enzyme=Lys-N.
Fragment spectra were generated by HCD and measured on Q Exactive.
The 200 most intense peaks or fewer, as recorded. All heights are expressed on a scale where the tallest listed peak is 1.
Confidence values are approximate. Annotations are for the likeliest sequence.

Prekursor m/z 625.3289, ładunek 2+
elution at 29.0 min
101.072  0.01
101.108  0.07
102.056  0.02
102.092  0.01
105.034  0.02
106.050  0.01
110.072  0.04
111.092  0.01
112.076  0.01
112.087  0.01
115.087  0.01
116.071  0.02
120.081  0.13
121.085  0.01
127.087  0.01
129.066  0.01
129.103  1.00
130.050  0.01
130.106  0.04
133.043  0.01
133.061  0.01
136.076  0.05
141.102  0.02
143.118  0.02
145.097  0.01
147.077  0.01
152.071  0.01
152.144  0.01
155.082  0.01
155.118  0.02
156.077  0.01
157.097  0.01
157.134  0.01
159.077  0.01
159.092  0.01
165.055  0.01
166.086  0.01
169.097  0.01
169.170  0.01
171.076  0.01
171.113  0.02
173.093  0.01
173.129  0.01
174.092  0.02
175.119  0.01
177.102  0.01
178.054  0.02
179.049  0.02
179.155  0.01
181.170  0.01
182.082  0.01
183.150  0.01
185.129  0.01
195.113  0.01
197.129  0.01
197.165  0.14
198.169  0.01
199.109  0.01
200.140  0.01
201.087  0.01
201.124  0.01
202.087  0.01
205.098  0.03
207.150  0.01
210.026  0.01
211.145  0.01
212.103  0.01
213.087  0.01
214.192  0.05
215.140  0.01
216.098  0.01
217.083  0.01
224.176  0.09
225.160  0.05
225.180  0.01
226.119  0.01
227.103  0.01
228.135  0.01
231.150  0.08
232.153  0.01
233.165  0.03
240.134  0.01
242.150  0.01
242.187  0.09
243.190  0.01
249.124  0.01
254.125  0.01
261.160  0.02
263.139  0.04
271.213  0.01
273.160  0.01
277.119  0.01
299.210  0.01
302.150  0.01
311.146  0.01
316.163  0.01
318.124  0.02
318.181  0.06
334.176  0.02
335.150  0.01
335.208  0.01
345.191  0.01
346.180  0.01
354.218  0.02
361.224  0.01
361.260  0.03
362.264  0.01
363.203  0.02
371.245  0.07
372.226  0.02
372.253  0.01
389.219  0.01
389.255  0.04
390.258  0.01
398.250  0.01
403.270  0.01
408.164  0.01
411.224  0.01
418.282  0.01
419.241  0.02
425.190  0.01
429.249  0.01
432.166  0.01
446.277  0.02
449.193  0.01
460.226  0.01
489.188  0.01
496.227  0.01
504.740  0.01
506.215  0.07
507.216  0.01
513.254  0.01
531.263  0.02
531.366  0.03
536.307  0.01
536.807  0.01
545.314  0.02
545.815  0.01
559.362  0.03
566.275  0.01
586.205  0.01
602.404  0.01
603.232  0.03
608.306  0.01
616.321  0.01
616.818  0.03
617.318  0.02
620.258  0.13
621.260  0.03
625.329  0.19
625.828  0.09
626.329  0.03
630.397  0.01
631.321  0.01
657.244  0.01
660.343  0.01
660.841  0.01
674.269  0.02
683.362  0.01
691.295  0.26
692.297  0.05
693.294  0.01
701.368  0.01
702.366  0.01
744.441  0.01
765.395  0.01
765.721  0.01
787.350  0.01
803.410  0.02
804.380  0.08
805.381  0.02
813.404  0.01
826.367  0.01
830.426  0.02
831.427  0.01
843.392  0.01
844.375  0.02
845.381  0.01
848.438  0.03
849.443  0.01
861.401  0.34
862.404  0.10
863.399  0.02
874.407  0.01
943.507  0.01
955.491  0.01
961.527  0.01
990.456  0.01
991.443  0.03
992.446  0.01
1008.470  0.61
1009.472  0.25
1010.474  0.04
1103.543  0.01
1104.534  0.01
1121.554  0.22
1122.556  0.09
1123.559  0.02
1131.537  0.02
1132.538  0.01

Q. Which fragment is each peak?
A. 179.049 [y1 +C(cam)], 335.150 [y2 +R], 449.193 [y3 +N], 506.215 [y4 +G], 620.258 [y5 +N], 691.295 [y6 +A], 804.380 [y7 +L], 861.401 [y8 +G], 1008.470 [y9 +F], 504.740 [y9++], 1121.554 [y10 +L], 242.187 [b2 +KL], 389.255 [b3 +F], 446.277 [b4 +G], 559.362 [b5 +L], 630.397 [b6 +A], 744.441 [b7 +N], 536.307 [b10++ +GNR], 318.124 [y2-NH3], 432.166 [y3-NH3], 489.188 [y4-NH3], 603.232 [y5-NH3], 674.269 [y6-NH3], 787.350 [y7-NH3], 844.375 [y8-NH3], 991.443 [y9-NH3], 496.227 [y9-NH3++], 1104.534 [y10-NH3], 224.176 [b2-H2O], 225.160 [b2-NH3], 371.245 [b3-H2O], 372.226 [b3-NH3], 429.249 [b4-NH3], 101.108 [a1], 214.192 [a2], 361.260 [a3], 418.282 [a4], 531.366 [a5], 602.404 [a6], 616.321 [prec-H2O++], 616.818 [prec-NH3++], 625.329 [prec++], 143.118 [internal GL-CO], 157.134 [internal LA-CO], 171.113 [internal GL], 177.102 [internal FG-CO], 185.129 [internal LA], 205.098 [internal FG], 233.165 [internal LF-CO], 242.150 [internal GLA], 261.160 [internal LF], 318.181 [internal LFG], 389.219 [internal FGLA], 112.087 [Imm-R-NH3], 120.081 [Imm-F], 133.043 [Imm-C(cam)], 121.085 [Imm-F M+1], 225.180 [b2-H2O M+1], 243.190 [b2 M+1], 362.264 [a3 M+1], 390.258 [b3 M+1], 507.216 [y4 M+1], 617.318 [prec-NH3++ M+1], 621.260 [y5 M+1], 625.828 [prec++ M+1], 626.329 [prec++ M+2], 692.297 [y6 M+1], 693.294 [y6 M+2], 805.381 [y7 M+1], 845.381 [y8-NH3 M+1], 862.404 [y8 M+1], 863.399 [y8 M+2], 992.446 [y9-NH3 M+1], 1009.472 [y9 M+1], 1010.474 [y9 M+2], 1122.556 [y10 M+1], 1123.559 [y10 M+2]

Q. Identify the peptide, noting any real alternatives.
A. KLFGLANGNRC(cam) (high, 99%)

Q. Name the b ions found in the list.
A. b2, b3, b4, b5, b6, b7 and b10.

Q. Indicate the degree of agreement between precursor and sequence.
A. Compared with the calculated m/z (625.3271), the error amounts to +2.8 ppm.